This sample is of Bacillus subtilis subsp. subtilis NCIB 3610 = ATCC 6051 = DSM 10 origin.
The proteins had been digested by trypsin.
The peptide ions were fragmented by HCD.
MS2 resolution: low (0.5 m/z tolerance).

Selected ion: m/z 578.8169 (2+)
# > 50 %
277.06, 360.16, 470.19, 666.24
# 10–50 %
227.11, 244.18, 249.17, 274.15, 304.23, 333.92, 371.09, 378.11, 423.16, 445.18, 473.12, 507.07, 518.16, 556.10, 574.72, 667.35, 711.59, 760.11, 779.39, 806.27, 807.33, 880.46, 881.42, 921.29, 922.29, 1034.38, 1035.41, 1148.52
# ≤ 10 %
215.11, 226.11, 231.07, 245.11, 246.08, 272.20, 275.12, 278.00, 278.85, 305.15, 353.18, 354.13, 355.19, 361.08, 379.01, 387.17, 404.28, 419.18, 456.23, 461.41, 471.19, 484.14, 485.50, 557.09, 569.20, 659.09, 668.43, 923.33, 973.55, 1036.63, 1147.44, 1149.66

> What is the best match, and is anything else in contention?
FETIPVPEPK, 0.99

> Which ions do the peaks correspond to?
y2-H2O+ at 226.11; y2-NH3+ at 227.11; y2+ at 244.18; a2+ at 249.17; b2+ at 277.06; y6++ at 333.92; b3-H2O+ at 360.16; b3-H2O+ 13C at 361.08; b3+ at 378.11; b3+ 13C at 379.01; y4+ at 470.19; y4+ 13C at 471.19; b4-H2O+ at 473.12; y5+ at 569.20; y6+ at 666.24; y6+ 13C at 667.35; y7+ at 779.39; y8+ at 880.46; y8+ 13C at 881.42